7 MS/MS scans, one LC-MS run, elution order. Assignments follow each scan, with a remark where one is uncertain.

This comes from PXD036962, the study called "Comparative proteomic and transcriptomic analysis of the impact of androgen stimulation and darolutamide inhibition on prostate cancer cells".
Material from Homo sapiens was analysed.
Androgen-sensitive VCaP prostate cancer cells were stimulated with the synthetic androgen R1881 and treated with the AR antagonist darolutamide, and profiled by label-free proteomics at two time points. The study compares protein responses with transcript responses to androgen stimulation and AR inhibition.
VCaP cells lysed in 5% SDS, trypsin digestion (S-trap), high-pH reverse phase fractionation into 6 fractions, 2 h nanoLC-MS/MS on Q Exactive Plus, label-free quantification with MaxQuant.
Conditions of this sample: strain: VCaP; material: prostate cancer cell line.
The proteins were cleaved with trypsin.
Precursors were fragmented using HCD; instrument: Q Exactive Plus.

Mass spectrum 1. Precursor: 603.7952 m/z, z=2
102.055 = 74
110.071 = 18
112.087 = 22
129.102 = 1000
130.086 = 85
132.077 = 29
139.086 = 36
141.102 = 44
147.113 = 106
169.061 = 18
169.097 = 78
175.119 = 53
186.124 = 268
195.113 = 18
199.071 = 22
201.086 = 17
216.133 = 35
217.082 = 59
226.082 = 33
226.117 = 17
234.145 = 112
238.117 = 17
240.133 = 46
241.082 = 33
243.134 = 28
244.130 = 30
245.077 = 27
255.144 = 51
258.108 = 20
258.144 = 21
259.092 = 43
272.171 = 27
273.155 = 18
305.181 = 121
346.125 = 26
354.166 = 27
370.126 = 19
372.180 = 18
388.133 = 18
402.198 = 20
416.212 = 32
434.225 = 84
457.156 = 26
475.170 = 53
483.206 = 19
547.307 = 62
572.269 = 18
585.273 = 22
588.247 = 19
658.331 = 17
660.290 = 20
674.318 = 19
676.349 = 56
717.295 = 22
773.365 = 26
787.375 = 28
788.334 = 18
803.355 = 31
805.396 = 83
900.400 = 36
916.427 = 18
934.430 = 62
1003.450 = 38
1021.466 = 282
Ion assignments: y1 at 147.113 | y2 at 234.145 | y3 at 305.181 | y4 at 434.225 | y5 at 547.307 | y6 at 676.349 | y7 at 805.396 | y8 at 934.430 | y9 at 1021.466 | b2 at 186.124 | b3 at 273.155 | b4 at 402.198 | b6 at 660.290 | b7 at 773.365 | y1-H2O at 129.102 | y1-NH3 at 130.086 | y2-H2O at 216.133 | y4-H2O at 416.212 | y7-H2O at 787.375 | y8-H2O at 916.427 | y9-H2O at 1003.450 | b2-NH3 at 169.097 | b3-H2O at 255.144 | internal SE-H2O at 199.071 | internal EA at 201.086 | internal SE at 217.082 | internal EE-H2O at 241.082 | internal EL at 243.134 | internal EE at 259.092 | internal SEE at 346.125 | internal EEE-H2O at 370.126 | internal EEE at 388.133 | internal SEEE at 475.170 | immonium E at 102.055
Call: GKSEEELEASK
Certainty: 0.99
Order not shown by the fragments: G1-K2

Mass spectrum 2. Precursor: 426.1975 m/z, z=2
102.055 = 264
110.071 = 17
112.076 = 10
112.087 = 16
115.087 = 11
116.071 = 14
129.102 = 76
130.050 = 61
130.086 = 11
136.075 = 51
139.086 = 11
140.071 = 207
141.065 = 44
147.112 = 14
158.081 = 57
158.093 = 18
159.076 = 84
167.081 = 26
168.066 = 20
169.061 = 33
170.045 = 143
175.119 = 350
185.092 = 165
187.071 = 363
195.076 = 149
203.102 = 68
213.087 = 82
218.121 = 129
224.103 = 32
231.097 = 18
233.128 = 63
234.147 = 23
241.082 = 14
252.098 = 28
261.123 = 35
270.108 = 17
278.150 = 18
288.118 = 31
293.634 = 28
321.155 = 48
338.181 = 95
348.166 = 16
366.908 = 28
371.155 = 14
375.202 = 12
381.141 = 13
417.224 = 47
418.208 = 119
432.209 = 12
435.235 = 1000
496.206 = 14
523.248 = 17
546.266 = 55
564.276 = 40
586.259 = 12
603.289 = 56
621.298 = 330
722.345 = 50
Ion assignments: y1 at 175.119 | y2 at 338.181 | y3 at 435.235 | y4 at 564.276 | y5 at 621.298 | y6 at 722.345 | b2 at 231.097 | b3 at 288.118 | y1-NH3 at 158.093 | y2-NH3 at 321.155 | y3-H2O at 417.224 | y3-NH3 at 418.208 | y4-H2O at 546.266 | y5-H2O at 603.289 | b2-H2O at 213.087 | b3-H2O at 270.108 | b5-H2O at 496.206 | a1 at 102.055 | a2 at 203.102 | internal TG-H2O at 141.065 | internal TG at 159.076 | internal GE-H2O at 169.061 | internal GE at 187.071 | internal PY-CO at 233.128 | internal PY at 261.123 | immonium R-NH3 at 112.087 | immonium Y at 136.075
Call: ETGEPYR
Certainty: 0.99
Order not shown by the fragments: none

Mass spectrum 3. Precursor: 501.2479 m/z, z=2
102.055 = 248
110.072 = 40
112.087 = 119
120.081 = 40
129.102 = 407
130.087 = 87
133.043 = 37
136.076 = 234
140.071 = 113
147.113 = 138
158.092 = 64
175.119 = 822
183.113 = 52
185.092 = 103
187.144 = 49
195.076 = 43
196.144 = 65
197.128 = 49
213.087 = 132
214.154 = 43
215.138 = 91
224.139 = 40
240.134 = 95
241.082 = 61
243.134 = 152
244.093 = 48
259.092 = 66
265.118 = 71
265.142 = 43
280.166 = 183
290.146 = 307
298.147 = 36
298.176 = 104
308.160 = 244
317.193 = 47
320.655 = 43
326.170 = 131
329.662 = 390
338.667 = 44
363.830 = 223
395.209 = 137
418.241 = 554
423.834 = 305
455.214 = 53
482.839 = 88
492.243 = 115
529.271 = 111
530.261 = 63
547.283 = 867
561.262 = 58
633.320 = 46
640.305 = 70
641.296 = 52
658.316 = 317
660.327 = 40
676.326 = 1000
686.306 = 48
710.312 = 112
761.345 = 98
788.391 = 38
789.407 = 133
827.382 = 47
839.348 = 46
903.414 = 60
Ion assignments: y1 at 175.119 | y2 at 290.146 | y3 at 418.241 | y4 at 547.283 | y5 at 676.326 | y5++ at 338.667 | y6 at 789.407 | y6++ at 395.209 | b2 at 213.087 | b3 at 326.170 | b4 at 455.214 | b7 at 827.382 | y1-NH3 at 158.092 | y4-H2O at 529.271 | y4-NH3 at 530.261 | y4-H2O++ at 265.142 | y5-H2O at 658.316 | y5-H2O++ at 329.662 | b2-H2O at 195.076 | b3-H2O at 308.160 | a2 at 185.092 | a3 at 298.176 | precursor-H2O++ at 492.243 | internal TI-CO at 187.144 | internal TI-H2O at 197.128 | internal TI at 215.138 | internal EE-H2O at 241.082 | internal IE at 243.134 | internal EE at 259.092 | immonium E at 102.055 | immonium R-NH3 at 112.087
Call: (-17.03)-QTIEEKDR
Certainty: 0.99
Order not shown by the fragments: Q1-T2

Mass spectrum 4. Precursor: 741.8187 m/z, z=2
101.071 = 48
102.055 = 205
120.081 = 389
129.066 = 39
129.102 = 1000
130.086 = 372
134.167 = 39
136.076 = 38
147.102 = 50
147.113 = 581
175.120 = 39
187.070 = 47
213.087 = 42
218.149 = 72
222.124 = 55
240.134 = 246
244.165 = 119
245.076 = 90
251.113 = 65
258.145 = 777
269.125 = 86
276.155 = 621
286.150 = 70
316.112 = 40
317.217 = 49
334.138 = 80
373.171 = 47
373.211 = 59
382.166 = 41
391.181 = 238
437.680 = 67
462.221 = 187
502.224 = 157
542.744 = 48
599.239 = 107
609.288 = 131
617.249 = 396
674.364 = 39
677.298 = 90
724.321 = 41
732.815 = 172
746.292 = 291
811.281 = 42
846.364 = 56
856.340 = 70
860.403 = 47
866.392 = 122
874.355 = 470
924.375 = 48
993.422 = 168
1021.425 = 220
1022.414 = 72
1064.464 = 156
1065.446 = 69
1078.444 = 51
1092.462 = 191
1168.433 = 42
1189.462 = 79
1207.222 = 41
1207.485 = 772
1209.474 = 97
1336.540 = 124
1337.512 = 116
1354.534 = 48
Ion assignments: y1 at 147.113 | y2 at 276.155 | y3 at 391.181 | y4 at 462.221 | y5 at 609.288 | y7 at 866.392 | y10++ at 599.239 | y11++ at 677.298 | b2 at 286.150 | b4 at 502.224 | b5 at 617.249 | b6 at 746.292 | b7 at 874.355 | b7++ at 437.680 | b8 at 1021.425 | b9 at 1092.462 | b10 at 1207.485 | b11 at 1336.540 | y1-H2O at 129.102 | y1-NH3 at 130.086 | y2-H2O at 258.145 | y3-H2O at 373.171 | y9-H2O at 1078.444 | b2-NH3 at 269.125 | b7-H2O at 856.340 | b10-H2O at 1189.462 | a1 at 102.055 | a8 at 993.422 | a9 at 1064.464 | precursor-H2O++ at 732.815 | internal AD at 187.070 | internal DE at 245.076 | internal ADE at 316.112 | internal FAD at 334.138 | immonium Q at 101.071 | immonium F at 120.081
Call: ERTDDEQFADEK
Certainty: 0.99
Order not shown by the fragments: T3-D4

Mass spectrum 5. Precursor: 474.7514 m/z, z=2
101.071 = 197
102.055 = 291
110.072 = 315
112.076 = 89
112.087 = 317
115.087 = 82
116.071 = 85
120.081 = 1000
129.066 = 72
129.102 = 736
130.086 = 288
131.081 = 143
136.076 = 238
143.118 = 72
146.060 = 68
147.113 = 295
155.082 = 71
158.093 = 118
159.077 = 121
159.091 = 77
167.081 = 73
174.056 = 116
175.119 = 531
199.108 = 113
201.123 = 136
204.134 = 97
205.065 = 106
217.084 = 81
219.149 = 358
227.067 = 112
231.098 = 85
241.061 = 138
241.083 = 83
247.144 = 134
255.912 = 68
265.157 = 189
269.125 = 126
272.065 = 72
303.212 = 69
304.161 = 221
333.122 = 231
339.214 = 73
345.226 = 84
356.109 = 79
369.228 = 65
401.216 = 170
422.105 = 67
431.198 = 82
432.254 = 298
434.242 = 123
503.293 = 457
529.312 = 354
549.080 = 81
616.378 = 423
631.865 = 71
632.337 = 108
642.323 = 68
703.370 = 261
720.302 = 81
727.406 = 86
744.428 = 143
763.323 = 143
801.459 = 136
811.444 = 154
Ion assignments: y1 at 175.119 | y3 at 345.226 | y4 at 432.254 | y5 at 503.293 | y6 at 616.378 | y7 at 744.428 | y8 at 801.459 | b2 at 205.065 | b3 at 333.122 | y1-NH3 at 158.093 | y7-NH3 at 727.406 | b3-CH4SO at 269.125 | immonium Q at 101.071 | immonium R-NH3 at 112.087
Call: M(+15.99)GQLASGIR
Certainty: 0.99
Order not shown by the fragments: G7-I8

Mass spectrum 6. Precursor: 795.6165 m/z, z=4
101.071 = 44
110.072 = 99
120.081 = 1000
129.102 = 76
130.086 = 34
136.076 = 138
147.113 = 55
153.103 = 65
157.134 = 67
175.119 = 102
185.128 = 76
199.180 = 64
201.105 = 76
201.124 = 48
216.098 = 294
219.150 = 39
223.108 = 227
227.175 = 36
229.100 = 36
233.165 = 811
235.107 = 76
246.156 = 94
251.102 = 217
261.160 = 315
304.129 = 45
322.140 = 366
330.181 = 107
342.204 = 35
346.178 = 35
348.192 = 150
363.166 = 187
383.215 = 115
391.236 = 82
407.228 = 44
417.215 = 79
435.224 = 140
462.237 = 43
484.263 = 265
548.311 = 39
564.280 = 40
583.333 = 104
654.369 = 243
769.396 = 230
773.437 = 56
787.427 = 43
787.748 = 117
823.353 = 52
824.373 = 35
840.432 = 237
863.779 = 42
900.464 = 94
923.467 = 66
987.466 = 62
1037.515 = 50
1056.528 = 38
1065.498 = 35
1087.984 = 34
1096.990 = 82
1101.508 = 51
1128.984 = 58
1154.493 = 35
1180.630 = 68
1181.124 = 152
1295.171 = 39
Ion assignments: y1 at 175.119 | y2 at 246.156 | y3 at 383.215 | y4 at 484.263 | y5 at 583.333 | y6 at 654.369 | y7 at 769.396 | y8 at 840.432 | y9 at 987.466 | y10 at 1101.508 | y21++ at 1128.984 | b2 at 261.160 | b3 at 348.192 | b20++ at 1096.990 | y9-CH4SO at 923.467 | y10-CH4SO at 1037.515 | b3-H2O at 330.181 | b5-H2O at 564.280 | b20-H2O++ at 1087.984 | a2 at 233.165 | internal AL-CO at 157.134 | internal AL at 185.128 | internal LI-CO at 199.180 | internal LS at 201.124 | internal SY-CO at 223.108 | internal LI at 227.175 | internal YA at 235.107 | internal SY at 251.102 | internal SYA-H2O at 304.129 | internal SYA at 322.140 | internal LID at 342.204 | internal LSYA at 435.224 | immonium H at 110.072 | immonium F at 120.081 | immonium Y at 136.076
Call: FLSYALIDPTHEGTAEGM(+15.99)ENM(+15.99)ADAVTHAR
Certainty: 0.90
Order not shown by the fragments: F1-L2, Y4-D8, P9-E19

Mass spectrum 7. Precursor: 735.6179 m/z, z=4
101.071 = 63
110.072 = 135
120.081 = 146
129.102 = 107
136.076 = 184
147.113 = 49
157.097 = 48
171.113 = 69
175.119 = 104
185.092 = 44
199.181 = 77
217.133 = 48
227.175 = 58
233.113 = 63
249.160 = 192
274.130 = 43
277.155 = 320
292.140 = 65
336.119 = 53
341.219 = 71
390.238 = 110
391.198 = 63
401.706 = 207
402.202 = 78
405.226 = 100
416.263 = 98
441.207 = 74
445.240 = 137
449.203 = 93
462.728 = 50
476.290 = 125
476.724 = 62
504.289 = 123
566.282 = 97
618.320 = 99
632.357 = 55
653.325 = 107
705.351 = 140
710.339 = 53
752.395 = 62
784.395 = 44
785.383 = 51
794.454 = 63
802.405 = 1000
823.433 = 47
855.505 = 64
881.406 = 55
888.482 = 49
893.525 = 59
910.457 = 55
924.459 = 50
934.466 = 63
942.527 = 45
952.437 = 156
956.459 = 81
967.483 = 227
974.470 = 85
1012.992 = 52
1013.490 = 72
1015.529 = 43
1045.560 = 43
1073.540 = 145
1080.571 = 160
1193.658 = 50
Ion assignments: y1 at 147.113 | y6 at 618.320 | y7 at 705.351 | y8 at 802.405 | y8++ at 401.706 | y11++ at 566.282 | b3 at 341.219 | y1-H2O at 129.102 | y8-H2O at 784.395 | y8-NH3 at 785.383 | immonium F at 120.081
Call: LNLSNFEDSTLSTATTLESIPSSTGEPK
Certainty: 0.60
Could also be: another sequence or form (prob. 0.40)